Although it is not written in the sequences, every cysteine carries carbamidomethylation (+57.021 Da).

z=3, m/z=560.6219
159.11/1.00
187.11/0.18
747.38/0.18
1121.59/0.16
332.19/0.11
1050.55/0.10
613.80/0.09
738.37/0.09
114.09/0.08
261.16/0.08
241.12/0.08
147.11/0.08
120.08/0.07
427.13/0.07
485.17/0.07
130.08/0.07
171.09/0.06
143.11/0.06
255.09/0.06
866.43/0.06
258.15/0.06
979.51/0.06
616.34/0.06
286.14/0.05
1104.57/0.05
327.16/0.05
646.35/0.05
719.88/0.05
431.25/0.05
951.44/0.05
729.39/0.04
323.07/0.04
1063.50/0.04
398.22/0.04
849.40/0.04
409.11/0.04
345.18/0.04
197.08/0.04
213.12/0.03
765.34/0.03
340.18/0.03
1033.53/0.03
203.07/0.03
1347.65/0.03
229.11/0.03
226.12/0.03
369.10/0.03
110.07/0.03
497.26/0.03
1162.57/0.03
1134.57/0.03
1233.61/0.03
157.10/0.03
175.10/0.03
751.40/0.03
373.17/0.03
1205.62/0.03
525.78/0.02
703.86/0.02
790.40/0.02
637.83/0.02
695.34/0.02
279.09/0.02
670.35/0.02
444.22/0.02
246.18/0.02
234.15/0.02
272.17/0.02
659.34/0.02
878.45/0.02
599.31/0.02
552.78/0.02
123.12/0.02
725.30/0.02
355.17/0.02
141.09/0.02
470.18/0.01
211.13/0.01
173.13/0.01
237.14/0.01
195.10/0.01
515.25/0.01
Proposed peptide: SVSDGIAALDLNAVANK with a sodium ion in place of a proton (+21.982 Da) (unlocalised)
Confidence: strong, 90%
Alternatives: none found
Source protein: Apolipoprotein B-100 (APOB, P04114)
Protein positions: 3830-3846
Taxon: Homo sapiens
Assignments: a2 (159.11), b2 (187.11), y15++ (747.38), y11 (1121.59), y3 (332.19), y10 (1050.55), y15-H2O++ (738.37), y2 (261.16), y1 (147.11), y8 (866.43), y9 (979.51), y6 (616.34), internal-DGI (286.14), y11-NH3 (1104.57), y13++ (646.35), y4 (431.25), b10 (951.44), y8-NH3 (849.40), y10-NH3 (1033.53), internal-SD (203.07), internal-SDGI (373.17), y10++ (525.78), y14++ (703.86), y13-NH3++ (637.83), y14-NH3++ (695.34), y6-NH3 (599.31), y11-NH3++ (552.78)

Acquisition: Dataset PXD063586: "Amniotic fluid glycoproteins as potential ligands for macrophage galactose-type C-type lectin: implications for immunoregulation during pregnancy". The biological material was derived from Homo sapiens. Sample conditions: material: amniotic fluid. The protease used was trypsin. Mass spectrometer used: Orbitrap Exploris 480.